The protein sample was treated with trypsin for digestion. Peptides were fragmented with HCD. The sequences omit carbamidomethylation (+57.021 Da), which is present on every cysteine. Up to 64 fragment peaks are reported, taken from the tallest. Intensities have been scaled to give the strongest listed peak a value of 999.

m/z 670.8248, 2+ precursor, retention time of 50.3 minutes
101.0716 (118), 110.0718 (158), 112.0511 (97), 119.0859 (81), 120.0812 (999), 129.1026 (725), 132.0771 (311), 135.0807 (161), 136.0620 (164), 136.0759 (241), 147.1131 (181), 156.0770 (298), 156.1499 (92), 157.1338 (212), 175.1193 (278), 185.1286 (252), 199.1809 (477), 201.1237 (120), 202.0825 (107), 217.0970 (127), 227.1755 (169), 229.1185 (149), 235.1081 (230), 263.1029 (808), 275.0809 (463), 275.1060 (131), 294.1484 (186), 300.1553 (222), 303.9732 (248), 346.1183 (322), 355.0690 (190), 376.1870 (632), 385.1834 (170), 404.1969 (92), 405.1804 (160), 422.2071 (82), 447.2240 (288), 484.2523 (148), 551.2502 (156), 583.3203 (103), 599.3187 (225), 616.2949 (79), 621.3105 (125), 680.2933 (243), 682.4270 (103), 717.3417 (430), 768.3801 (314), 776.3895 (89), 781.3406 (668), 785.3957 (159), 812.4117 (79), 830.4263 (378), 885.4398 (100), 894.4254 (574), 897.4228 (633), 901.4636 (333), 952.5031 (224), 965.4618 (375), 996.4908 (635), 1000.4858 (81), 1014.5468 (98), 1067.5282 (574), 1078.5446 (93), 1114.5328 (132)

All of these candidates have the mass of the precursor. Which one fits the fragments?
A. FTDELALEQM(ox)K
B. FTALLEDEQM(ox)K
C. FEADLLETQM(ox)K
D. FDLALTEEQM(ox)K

Final answer: D, FDLALTEEQM(ox)K. Matching the b and y ions to the spectrum gives 4 for A, 4 for B, 3 for C and 12 for D.

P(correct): 99%
Fragment ions: 101.0716 is immonium Q, 120.0812 is immonium F, 129.1026 is y1-H2O+, 147.1131 is y1+, 235.1081 is a2+, 263.1029 is b2+, 294.1484 is y2+, 300.1553 is int. DLA, 376.1870 is b3+, 404.1969 is y3-H2O+, 405.1804 is y3-NH3+, 422.2071 is y3+, 447.2240 is b4+, 551.2502 is y4+, 616.2949 is y5-CH4SO+, 680.2933 is y5+, 717.3417 is y6-CH4SO+, 781.3406 is y6+, 830.4263 is y7-CH4SO+, 894.4254 is y7+, 901.4636 is y8-CH4SO+, 965.4618 is y8+, 1014.5468 is y9-CH4SO+, 1078.5446 is y9+